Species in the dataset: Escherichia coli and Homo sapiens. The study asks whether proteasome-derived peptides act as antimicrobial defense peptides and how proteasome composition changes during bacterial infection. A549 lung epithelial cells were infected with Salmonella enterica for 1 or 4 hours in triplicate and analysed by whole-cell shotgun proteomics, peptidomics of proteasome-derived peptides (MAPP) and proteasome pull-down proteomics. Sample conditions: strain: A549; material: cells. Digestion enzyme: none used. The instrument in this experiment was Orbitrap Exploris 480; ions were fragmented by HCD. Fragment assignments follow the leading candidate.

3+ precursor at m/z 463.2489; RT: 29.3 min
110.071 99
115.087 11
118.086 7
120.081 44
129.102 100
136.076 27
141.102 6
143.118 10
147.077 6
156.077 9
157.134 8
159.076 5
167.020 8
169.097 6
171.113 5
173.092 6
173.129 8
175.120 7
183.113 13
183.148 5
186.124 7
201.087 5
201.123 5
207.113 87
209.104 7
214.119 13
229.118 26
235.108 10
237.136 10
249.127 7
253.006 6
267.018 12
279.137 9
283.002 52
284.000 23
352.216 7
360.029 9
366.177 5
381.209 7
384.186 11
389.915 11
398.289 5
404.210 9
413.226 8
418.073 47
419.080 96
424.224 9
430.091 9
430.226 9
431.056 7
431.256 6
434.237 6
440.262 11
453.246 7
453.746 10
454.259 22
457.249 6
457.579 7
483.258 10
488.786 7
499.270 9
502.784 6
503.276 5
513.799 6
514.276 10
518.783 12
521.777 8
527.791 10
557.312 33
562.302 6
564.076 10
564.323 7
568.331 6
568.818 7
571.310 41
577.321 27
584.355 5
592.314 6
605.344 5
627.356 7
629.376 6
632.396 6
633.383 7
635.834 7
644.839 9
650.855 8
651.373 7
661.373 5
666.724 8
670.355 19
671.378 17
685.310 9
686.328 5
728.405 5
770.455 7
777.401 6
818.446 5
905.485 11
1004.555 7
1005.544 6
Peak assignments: 118.086: y1 +V, 384.186: y3 +HE, 483.258: y4 +V, 685.310: y6 +SD, 577.321: y10++, 650.855: y11++ +F, 434.237: y11+++, 235.108: b2 +SF, 352.216: b6++, 905.485: b8 +SD, 453.246: b8++, 1004.555: b9 +V, 502.784: b9++, 571.310: b10++ +H, 635.834: b11++ +E, 229.118: y2-H2O, 366.177: y3-H2O, 562.302: b10-H2O++, 207.113: a2, 457.249: precursor-H2O+++, 457.579: precursor-NH3+++, 398.289: internal-IRK, 110.071: imm H, 120.081: imm F
Candidate sequences:
- SFIRKASDVHEV	confident
PTMs: none; Error: -0.5 ppm; Backbone bonds with an ion: 7 of 11; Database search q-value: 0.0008; Precursor neutral mass: 1386.725 Da; Order not shown by the fragments: I3-A6, S7-D8